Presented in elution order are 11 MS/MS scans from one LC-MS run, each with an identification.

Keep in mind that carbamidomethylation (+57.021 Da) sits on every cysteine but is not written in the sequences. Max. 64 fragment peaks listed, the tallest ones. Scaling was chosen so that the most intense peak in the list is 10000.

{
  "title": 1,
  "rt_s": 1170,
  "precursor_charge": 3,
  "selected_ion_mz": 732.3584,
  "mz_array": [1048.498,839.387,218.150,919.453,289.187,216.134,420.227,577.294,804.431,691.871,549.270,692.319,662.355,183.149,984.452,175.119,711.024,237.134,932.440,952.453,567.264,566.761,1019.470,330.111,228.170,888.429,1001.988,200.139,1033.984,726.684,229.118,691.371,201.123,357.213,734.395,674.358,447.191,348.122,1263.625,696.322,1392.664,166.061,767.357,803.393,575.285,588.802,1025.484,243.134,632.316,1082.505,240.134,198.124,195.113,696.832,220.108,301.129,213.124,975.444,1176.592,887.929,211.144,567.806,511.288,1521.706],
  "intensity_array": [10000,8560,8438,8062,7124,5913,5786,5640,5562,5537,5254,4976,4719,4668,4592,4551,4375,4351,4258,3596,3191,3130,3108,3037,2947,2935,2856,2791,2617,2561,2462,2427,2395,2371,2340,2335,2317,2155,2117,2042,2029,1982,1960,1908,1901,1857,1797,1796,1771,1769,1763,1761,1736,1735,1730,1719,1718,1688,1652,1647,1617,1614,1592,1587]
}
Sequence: KVEAM[Oxidation]VEESKEDAAIEMAAK, probability 99%
PTMs: oxidation on M5
Monoisotopic mass: 2194.0497 Da
Precursor mass error: +1.7 ppm
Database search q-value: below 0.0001
Protein match: Methionine--tRNA ligase (metG, B6EIY5)
Location: 538-557
Residues whose order the peaks leave open: A4-M5, A19-K20
Peak assignments: 1048.498 y10, 218.150 y2, 919.453 y9, 289.187 y3, 216.134 int SK, 420.227 y4, 804.431 y8, 549.270 y5, 662.355 y6, 984.452 y18(2+), 711.024 precursor-64(3+), 932.440 b8, 952.453 y18-64(2+), 1019.470 b9, 330.111 int EAM[Oxidation]-18, 228.170 b2, 888.429 b16(2+), 1001.988 y19-64(2+), 200.139 y2-18, 1033.984 y19(2+), 726.684 precursor-17(3+), 229.118 int VE, 201.123 y2-17, 357.213 b3, 674.358 b6, 447.191 int VEAM[Oxidation], 348.122 int EAM[Oxidation], 1263.625 y12, 696.322 b12(2+), 1392.664 y13, 767.357 b14(2+), 803.393 b7, 575.285 b5, 588.802 y11(2+), 243.134 int IE, 632.316 y12(2+), 198.124 int SK-18, 696.832 y13(2+), 975.444 y18-18(2+), 1176.592 y11, 211.144 b2-17, 511.288 b5-64, 1521.706 y14

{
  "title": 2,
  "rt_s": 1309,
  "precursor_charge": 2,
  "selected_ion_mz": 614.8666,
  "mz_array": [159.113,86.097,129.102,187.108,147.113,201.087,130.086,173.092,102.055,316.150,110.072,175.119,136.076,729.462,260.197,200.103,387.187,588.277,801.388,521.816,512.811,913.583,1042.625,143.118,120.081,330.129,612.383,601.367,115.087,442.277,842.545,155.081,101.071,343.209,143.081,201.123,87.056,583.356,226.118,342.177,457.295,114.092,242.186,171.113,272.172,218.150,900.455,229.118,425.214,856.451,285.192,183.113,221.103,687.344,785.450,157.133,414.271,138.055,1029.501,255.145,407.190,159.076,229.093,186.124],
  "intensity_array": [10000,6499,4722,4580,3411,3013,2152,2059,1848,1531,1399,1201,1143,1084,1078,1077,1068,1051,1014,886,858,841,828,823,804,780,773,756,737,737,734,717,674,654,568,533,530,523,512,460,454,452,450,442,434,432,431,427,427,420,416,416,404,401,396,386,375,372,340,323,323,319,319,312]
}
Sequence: SVEALKNNLLK, probability 99%
PTMs: none
Monoisotopic mass: 1227.7187 Da
Precursor mass error: -0.0 ppm
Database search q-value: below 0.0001
Protein match: Ribosome-recycling factor (frr, B6EK54)
Location: 16-26
Residues whose order the peaks leave open: S1-V2
Peak assignments: 159.113 a2, 86.097 immonium L/I, 129.102 y1-18, 187.108 b2, 147.113 y1, 201.087 int EA, 130.086 y1-17, 173.092 int EA-28, 102.055 immonium E, 316.150 b3, 729.462 y6, 260.197 y2, 387.187 b4, 521.816 y9(2+), 512.811 y9-18(2+), 913.583 y8, 1042.625 y9, 601.367 y5, 842.545 y7, 201.123 int VE-28, 87.056 immonium N, 342.177 int NNL, 457.295 y8(2+), 242.186 y2-18, 229.118 int VE, 856.451 b8, 229.093 int NN

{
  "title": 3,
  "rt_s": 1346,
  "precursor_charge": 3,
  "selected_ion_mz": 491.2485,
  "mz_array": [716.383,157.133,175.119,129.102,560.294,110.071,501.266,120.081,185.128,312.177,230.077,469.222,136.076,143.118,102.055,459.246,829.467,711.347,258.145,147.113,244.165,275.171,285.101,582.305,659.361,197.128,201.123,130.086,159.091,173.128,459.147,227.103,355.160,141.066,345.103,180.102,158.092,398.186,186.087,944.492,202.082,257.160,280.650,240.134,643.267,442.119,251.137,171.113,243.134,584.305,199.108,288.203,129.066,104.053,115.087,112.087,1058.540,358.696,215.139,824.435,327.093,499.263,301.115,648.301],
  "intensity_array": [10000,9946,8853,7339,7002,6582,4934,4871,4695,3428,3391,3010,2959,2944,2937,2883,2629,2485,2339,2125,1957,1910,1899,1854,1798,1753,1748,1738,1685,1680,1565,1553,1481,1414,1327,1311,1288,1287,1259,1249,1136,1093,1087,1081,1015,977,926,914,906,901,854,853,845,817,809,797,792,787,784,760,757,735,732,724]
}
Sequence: IANDNDLGVTFHR, probability 99%
PTMs: none
Monoisotopic mass: 1470.7215 Da
Precursor mass error: +1.4 ppm
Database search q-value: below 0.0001
Protein match: PF03932 family protein CutC (cutC, B6EK72)
Location: 113-125
Residues whose order the peaks leave open: I1-A2, N3-D4
Peak assignments: 716.383 y6, 157.133 a2, 175.119 y1, 560.294 y4, 110.071 immonium H, 120.081 immonium F, 185.128 b2, 312.177 y2, 230.077 int ND, 143.118 int LG-28, 459.246 y3, 829.467 y7, 258.145 int GVT, 659.361 y5, 201.123 int VT, 173.128 int VT-28, 459.147 int NDND, 345.103 int DND, 158.092 y1-17, 186.087 int AN, 944.492 y8, 202.082 int ND-28, 280.650 y4(2+), 240.134 int GVT-18, 643.267 b6, 171.113 int LG, 112.087 immonium R-17, 1058.540 y9, 358.696 y6(2+), 301.115 int AND

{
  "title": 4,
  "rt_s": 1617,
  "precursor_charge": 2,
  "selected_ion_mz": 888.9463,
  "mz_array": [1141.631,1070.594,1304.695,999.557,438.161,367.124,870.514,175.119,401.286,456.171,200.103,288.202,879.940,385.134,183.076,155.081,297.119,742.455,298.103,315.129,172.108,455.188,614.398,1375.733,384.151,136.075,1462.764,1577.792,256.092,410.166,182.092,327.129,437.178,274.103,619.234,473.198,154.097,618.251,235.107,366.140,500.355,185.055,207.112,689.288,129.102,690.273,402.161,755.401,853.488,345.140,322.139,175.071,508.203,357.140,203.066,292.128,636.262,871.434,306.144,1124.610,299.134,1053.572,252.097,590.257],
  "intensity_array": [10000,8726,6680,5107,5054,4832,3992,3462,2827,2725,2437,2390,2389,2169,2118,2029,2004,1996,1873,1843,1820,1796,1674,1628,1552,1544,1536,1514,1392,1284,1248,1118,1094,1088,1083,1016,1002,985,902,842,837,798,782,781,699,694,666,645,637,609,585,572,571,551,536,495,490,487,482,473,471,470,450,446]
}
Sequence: QADSAYAAEQQNVILR, probability 99%
PTMs: none
Monoisotopic mass: 1775.8802 Da
Precursor mass error: -1.2 ppm
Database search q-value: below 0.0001
Protein match: Outer membrane protein TolC (tolC, B6ELZ6)
Location: 113-128
Residues whose order the peaks leave open: Q1-A2
Peak assignments: 1141.631 y10, 1070.594 y9, 1304.695 y11, 999.557 y8, 870.514 y7, 175.119 y1, 401.286 y3, 456.171 b5-17, 200.103 b2, 288.202 y2, 879.940 precursor-18(2+), 385.134 b4-17, 183.076 b2-17, 297.119 b3-18, 742.455 y6, 298.103 b3-17, 315.129 b3, 172.108 a2, 455.188 b5-18, 614.398 y5, 1375.733 y12, 384.151 b4-18, 136.075 immonium Y, 1462.764 y13, 1577.792 y14, 256.092 int ADS-18, 182.092 b2-18, 274.103 int ADS, 619.234 b6-17, 473.198 b5, 618.251 b6-18, 235.107 int AY, 500.355 y4, 185.055 int DS-18, 207.112 int AY-28, 689.288 b7-18, 690.273 b7-17, 402.161 b4, 853.488 y7-17, 345.140 int ADSA, 322.139 int SAY, 175.071 int DS-28, 203.066 int DS, 636.262 b6, 306.144 int AYA, 1124.610 y10-17, 1053.572 y9-17

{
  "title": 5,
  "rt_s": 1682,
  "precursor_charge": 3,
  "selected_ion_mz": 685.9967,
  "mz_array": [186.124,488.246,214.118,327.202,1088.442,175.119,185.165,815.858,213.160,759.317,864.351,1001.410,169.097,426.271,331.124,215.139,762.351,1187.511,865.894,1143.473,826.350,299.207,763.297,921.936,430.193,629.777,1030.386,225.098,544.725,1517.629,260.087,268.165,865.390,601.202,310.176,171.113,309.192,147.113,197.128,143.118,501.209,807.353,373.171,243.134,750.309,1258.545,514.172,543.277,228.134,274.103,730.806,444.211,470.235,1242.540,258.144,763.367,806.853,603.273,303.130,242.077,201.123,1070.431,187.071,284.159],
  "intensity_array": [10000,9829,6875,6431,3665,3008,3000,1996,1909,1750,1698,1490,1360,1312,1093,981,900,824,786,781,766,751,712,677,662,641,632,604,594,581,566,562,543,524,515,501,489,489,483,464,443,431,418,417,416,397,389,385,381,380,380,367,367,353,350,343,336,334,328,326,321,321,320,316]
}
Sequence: NVLVIGSDAVSHTCDPTDR, probability 99%
PTMs: only the fixed ones
Monoisotopic mass: 2054.9691 Da
Precursor mass error: -0.4 ppm
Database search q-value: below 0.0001
Protein match: Beta-ketoacyl-[acyl-carrier-protein] synthase III (fabH, B6EIZ8)
Location: 133-151
Residues whose order the peaks leave open: N1-V2, S7-D8, P16-D18
Peak assignments: 186.124 a2, 488.246 y4, 214.118 b2, 327.202 b3, 1088.442 y9, 175.119 y1, 185.165 int VL-28, 815.858 y15(2+), 213.160 int VL, 759.317 y14(2+), 864.351 y7, 1001.410 y8, 426.271 b4, 331.124 int GSDA, 1187.511 y10, 865.894 y16(2+)+i, 299.207 a3, 763.297 y6, 921.936 y17(2+), 629.777 y11(2+), 225.098 int SH, 544.725 y9(2+), 1517.629 y14, 260.087 int GSD, 865.390 y16(2+), 310.176 b3-17, 171.113 int IG, 309.192 b3-18, 143.118 int IG-28, 501.209 y8(2+), 807.353 y15-17(2+), 373.171 int IGSD, 750.309 y14-18(2+), 1258.545 y11, 514.172 int HTCD, 274.103 int SDA, 730.806 y13(2+), 470.235 y4-18, 258.144 int IGS, 806.853 y15-18(2+), 603.273 y5, 242.077 int GSD-18, 1070.431 y9-18, 187.071 int DA

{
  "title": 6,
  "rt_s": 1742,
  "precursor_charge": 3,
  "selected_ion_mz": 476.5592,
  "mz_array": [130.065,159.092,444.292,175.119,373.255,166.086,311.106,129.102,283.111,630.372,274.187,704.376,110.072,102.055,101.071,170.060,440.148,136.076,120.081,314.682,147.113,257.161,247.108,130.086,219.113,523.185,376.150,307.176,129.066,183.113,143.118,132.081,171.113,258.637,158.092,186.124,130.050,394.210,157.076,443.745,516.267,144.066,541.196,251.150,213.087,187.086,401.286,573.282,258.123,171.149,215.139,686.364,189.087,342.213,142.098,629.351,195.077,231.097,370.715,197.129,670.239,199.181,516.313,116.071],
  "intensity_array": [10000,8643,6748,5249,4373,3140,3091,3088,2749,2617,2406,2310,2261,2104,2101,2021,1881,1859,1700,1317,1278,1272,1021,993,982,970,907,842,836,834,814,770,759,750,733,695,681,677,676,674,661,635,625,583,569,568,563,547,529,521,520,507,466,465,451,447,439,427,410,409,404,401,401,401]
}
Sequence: M[Oxidation]YETEQWAVVR, probability 99%
PTMs: oxidation on M1
Monoisotopic mass: 1426.6551 Da
Precursor mass error: +0.5 ppm
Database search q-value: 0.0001
Protein match: Exported protein (VSAL_I2192, B6EIK7)
Location: 281-291
Residues whose order the peaks leave open: M1-Y2
Peak assignments: 159.092 immonium W, 444.292 y4, 175.119 y1, 373.255 y3, 311.106 b2, 283.111 a2, 630.372 y5, 274.187 y2, 102.055 immonium E, 101.071 immonium Q, 440.148 b3, 136.076 immonium Y, 257.161 y2-17, 247.108 b2-64, 523.185 b4-18, 376.150 b3-64, 307.176 y5-17(2+), 143.118 int AV-28, 171.113 int AV, 158.092 y1-17, 541.196 b4, 213.087 int ET-18, 258.123 int WA, 231.097 int ET, 670.239 b5

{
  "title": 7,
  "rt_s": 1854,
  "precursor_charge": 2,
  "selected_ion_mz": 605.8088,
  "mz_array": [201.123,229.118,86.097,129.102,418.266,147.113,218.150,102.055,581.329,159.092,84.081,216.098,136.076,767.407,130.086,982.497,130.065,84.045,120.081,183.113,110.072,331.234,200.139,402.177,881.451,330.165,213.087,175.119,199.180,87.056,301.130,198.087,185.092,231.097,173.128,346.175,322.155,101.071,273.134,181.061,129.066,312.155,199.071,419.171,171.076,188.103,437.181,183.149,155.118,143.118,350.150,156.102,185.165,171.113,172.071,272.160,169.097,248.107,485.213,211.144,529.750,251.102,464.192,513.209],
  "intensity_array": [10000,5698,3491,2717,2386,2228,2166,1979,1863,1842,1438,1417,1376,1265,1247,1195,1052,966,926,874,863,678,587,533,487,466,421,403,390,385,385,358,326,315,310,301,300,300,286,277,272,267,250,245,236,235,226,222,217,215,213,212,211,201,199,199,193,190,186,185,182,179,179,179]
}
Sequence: VETNWYSLAK, probability 99%
PTMs: none
Monoisotopic mass: 1209.6030 Da
Precursor mass error: +0.0 ppm
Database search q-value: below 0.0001
Protein match: Stringent starvation protein A (sspA, B6ELJ0)
Location: 106-115
Residues whose order the peaks leave open: V1-E2
Peak assignments: 201.123 a2, 229.118 b2, 86.097 immonium L/I, 129.102 y1-18, 418.266 y4, 147.113 y1, 218.150 y2, 102.055 immonium E, 581.329 y5, 159.092 immonium W, 84.081 immonium K-17, 216.098 int TN, 136.076 immonium Y, 767.407 y6, 130.086 y1-17, 982.497 y8, 84.045 immonium E-18, 331.234 y3, 200.139 y2-18, 402.177 int TNW, 881.451 y7, 330.165 b3, 213.087 int ET-18, 87.056 immonium N, 301.130 int NW, 198.087 int TN-18, 231.097 int ET, 322.155 int WY-28, 273.134 int NW-28, 312.155 b3-18, 419.171 int WYS-18, 188.103 int TN-28, 437.181 int WYS, 350.150 int WY, 272.160 int SLA, 251.102 int YS, 464.192 int NWY

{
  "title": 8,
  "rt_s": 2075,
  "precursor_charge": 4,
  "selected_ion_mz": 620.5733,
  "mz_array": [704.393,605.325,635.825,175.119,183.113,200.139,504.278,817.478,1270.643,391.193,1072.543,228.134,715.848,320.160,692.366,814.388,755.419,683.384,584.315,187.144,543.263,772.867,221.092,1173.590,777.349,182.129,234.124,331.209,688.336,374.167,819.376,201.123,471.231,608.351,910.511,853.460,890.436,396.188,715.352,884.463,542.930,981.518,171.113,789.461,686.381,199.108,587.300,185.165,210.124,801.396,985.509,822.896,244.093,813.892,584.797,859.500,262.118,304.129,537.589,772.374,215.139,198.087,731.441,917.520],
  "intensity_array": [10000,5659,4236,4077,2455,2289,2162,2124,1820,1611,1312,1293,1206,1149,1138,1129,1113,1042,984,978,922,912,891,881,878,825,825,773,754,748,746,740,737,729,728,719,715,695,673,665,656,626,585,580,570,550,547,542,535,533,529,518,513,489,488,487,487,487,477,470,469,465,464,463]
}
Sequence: QVADGVAHIHASFNNTIVTITDR, probability 90%
PTMs: none
Monoisotopic mass: 2478.2615 Da
Precursor mass error: +1.0 ppm
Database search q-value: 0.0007
Protein match: Small ribosomal subunit protein uS11 (rpsK, B6EPU7)
Location: 15-37
Residues whose order the peaks leave open: Q1-V2, A3-T16, T21-D22
Peak assignments: 704.393 y6, 605.325 y5, 175.119 y1, 183.113 int VT-18, 200.139 a2, 504.278 y4, 817.478 y7, 391.193 y3, 228.134 b2, 715.848 b14-17(2+), 187.144 int TI-28, 772.867 b15-17(2+), 234.124 int FN-28, 374.167 y3-17, 201.123 int VT, 396.188 b4-18, 715.352 b14-18(2+), 171.113 int VA, 686.381 y6-18, 210.124 b2-18, 822.896 b16-18(2+), 244.093 int ADG, 584.797 b12-18(2+), 262.118 int FN, 772.374 b15-18(2+), 215.139 int TI
Probable co-eluting peptide: GTYGVLPTSTEFASFKR/3 at m/z 620.99, with 608.351 y5, 755.419 y6, 884.463 y7, 985.509 y8, 1072.543 y9, 1173.590 y10, 1270.643 y11

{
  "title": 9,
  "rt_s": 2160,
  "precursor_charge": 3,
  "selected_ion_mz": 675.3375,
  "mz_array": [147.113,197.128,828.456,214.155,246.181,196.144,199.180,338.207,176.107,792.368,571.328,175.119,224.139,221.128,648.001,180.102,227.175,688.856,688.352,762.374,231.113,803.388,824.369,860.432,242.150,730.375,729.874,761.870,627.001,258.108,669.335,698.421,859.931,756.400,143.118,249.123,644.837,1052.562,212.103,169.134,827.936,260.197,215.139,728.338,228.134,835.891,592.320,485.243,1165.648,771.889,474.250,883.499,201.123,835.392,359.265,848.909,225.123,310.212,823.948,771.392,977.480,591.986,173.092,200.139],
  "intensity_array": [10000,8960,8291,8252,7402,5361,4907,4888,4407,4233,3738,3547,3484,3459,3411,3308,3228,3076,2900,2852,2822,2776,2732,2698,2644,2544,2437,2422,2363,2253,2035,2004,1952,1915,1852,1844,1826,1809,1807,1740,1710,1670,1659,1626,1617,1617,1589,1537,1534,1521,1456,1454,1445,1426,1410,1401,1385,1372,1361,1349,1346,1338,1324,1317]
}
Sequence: QLLM[Oxidation]M[Oxidation]SGFDRYYQIVK, probability 99%
PTMs: oxidation on M4 and oxidation on M5
Monoisotopic mass: 2022.9907 Da
Precursor mass error: -0.0 ppm
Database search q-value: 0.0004
Protein match: Aspartate--tRNA ligase (aspS, B6EGJ1)
Location: 199-214
Residues whose order the peaks leave open: Q1-L2, G7-Q13
Peak assignments: 147.113 y1, 214.155 a2, 246.181 y2, 338.207 b3-17, 224.139 b2-18, 688.856 y11(2+)+i, 688.352 y11(2+), 762.374 y12(2+)+i, 803.388 y13-64(2+), 824.369 b13-18(2+), 242.150 b2, 730.375 y12-64(2+)+i, 729.874 y12-64(2+), 761.870 y12(2+), 669.335 precursor-18(3+), 644.837 y10(2+), 835.891 y13(2+)+i, 485.243 b4-17, 835.392 y13(2+), 359.265 y3, 225.123 b2-17

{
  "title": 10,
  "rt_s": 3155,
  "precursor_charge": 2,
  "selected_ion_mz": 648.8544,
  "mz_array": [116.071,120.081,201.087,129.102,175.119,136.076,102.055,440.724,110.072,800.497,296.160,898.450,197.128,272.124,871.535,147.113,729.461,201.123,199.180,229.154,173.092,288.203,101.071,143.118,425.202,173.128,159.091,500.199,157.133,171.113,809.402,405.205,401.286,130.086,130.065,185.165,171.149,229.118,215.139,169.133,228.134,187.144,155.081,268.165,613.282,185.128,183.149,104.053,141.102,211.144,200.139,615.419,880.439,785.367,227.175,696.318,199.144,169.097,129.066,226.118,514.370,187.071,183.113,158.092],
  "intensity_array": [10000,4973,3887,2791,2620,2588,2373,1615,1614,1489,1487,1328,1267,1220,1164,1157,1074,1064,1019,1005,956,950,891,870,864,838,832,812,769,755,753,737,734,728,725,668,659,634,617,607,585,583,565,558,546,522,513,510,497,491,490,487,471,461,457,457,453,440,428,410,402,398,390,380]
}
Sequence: IPASEDLTAVALP, probability 90%
PTMs: none
Monoisotopic mass: 1295.6973 Da
Precursor mass error: -2.3 ppm
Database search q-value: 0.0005
Protein match: PTS permease for N-acetylglucosamine and glucose (nagE, B6EHL6)
Location: 484-496
Residues whose order the peaks leave open: I1-P2, A3-D6, L7-A9, V10-A11
Peak assignments: 116.071 y1, 102.055 immonium E, 898.450 b9, 229.154 y2, 500.199 int PASED, 809.402 b8-18, 613.282 b6, 183.149 a2, 211.144 b2, 880.439 b9-18

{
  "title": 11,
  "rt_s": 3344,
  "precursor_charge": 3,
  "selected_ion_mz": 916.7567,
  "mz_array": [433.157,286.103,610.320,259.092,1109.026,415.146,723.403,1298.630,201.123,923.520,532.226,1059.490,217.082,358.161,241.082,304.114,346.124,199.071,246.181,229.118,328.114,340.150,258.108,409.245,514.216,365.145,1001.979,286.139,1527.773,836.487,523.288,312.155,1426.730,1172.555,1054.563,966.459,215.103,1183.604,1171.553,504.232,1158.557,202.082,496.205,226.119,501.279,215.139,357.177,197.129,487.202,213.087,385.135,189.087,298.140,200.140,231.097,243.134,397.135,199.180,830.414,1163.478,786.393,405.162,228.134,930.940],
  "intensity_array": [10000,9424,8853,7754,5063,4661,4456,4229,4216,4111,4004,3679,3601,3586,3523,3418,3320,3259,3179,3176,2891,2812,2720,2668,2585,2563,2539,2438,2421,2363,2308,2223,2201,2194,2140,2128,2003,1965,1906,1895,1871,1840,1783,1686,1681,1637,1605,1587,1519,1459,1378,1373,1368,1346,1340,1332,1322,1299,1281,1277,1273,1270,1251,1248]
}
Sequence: SSEEVVDAASDMTKDEMSLISNYVK, probability 95%
PTMs: none
Monoisotopic mass: 2747.2517 Da
Precursor mass error: -1.3 ppm
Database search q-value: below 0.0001
Protein match: Zinc ribbon-containing protein (VSAL_I0991, B6EIN3)
Location: 32-56
Residues whose order the peaks leave open: S1-E3, S10-M12, V24-K25
Peak assignments: 433.157 b4, 286.103 b3-18, 610.320 y5, 259.092 int EE, 1109.026 y20(2+), 415.146 b4-18, 723.403 y6, 1298.630 y11, 201.123 int SL, 923.520 y8, 532.226 b5, 1059.490 y19(2+), 217.082 int SE, 358.161 int EEV, 241.082 int EE-18, 304.114 b3, 346.124 int SEE, 199.071 int SE-18, 246.181 y2, 229.118 int EV, 328.114 int SEE-18, 340.150 int EEV-18, 258.108 int DAA, 409.245 y3, 514.216 b5-18, 365.145 int SNY, 1001.979 y18(2+), 286.139 int VDA, 1527.773 y13, 836.487 y7, 523.288 y4, 1426.730 y12, 1054.563 y9, 966.459 y17(2+), 215.103 int VD, 1183.604 y10, 504.232 a5, 1158.557 y21(2+), 202.082 int SN, 357.177 int VDAA, 189.087 int SE-28, 231.097 int EE-28, 405.162 a4, 930.940 y16(2+)

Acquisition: The sample material stems from Aliivibrio salmonicida LFI1238. Protease used: trypsin. The peptide ions were fragmented by HCD; the mass spectrometer was Q Exactive.